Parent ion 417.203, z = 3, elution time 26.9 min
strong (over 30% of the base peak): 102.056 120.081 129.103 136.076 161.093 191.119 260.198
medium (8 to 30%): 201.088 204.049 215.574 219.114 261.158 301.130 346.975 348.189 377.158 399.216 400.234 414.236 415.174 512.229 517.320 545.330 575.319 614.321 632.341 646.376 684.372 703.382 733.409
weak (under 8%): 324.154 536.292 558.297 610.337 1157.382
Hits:
1. YHNPYNISNK (prob. 0.99)
Molecular formula: C56H80N16O17
Monoisotopic mass: 1248.5887 Da
Matched intensity: 34%
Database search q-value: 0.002
Observed mass: 1248.587 Da
Annotation: y2 = 261.158; y3 = 348.189; y5 = 575.319; b2 = 301.130; b3 = 415.174; b4 = 512.229; y1-H2O = 129.103; y5-NH3 = 558.297; Imm-Y = 136.076

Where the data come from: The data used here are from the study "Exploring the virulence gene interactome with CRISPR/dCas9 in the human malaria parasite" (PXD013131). organism=Plasmodium falciparum 3D7. The sample: strain: 3D7. The proteins were cleaved with trypsin. Spectra were recorded on Q Exactive HF-X using HCD fragmentation.